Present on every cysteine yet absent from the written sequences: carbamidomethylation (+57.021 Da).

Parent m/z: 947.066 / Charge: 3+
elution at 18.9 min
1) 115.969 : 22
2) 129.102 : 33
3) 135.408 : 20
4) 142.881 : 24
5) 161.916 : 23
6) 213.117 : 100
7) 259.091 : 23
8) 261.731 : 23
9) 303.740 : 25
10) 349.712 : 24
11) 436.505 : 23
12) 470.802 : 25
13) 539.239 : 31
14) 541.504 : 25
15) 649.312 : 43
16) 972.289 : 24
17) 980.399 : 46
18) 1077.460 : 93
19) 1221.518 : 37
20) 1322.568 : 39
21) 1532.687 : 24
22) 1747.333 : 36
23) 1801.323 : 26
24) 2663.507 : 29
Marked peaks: y10++ at 539.239; y6+ at 649.312; y9+ at 980.399; y10+ at 1077.460; y12+ at 1221.518; y13+ at 1322.568
Likeliest peptide: EKLQEEGGGSDEEETGSPSEDGMQSAR
Probability correct: 0.60

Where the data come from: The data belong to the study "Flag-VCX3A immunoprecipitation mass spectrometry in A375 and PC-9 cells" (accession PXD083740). The sample analysed here came from Homo sapiens. Recorded for this sample: material: nuclear extract; genotype: doxycycline-inducible 3xFlag-VCX3A; extract: anti-Flag immunoprecipitate. enzyme=trypsin. The peptide ions were fragmented by HCD; the mass spectrometer was Q Exactive HF.